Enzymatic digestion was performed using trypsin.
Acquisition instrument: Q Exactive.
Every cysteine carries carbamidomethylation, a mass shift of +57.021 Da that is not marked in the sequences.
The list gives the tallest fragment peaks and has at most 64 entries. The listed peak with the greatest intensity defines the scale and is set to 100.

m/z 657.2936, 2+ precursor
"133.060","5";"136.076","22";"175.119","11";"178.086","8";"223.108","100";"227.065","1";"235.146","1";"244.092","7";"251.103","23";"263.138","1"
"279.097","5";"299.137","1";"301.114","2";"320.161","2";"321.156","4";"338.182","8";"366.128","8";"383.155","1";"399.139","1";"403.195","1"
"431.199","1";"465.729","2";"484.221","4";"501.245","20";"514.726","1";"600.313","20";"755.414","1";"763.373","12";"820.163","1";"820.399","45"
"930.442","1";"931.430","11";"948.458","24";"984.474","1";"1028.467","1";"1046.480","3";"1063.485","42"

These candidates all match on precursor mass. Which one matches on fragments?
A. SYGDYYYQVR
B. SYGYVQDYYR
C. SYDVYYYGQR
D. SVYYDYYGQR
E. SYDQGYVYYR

E fits best.

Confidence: 99%
What each peak is: 223.108 is a2, 820.399 is y6, 1063.485 is y8, 948.458 is y7, 251.103 is b2, 136.076 is Imm-Y, 600.313 is y4, 501.245 is y3, 763.373 is y5, 931.430 is y7-NH3, 175.119 is y1, 366.128 is b3, 338.182 is y2, 244.092 is int DQ, 279.097 is int YD, 321.156 is y2-NH3, 484.221 is y3-NH3, 301.114 is int DQG, 320.161 is int GYV, 235.146 is int YV-CO, 263.138 is int YV